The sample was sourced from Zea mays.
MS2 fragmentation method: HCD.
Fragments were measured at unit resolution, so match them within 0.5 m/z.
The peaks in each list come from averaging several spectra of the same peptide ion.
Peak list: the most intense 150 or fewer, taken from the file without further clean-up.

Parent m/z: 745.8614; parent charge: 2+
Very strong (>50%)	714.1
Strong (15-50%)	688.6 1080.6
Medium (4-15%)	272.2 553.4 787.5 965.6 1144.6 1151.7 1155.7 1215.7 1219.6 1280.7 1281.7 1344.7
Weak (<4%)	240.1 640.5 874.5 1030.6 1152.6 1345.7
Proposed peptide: DRPAISM[Oxidation]LEDAEK
Chance of being right: 99%
Lower-ranked matches: none in contention
Modifications: oxidation on M7
Monoisotopic mass: 1489.7083 Da
Matched intensity: 32%
Stretches of unproven order: P3-I5, L8-D10
Interpreted peaks:
ion	m/z
b2	272.2
b5	553.4
b6	640.5
y12++	688.6
b7	787.5
b10	1144.6
b11	1215.7
y11	1219.6
b12	1344.7
b12 13C	1345.7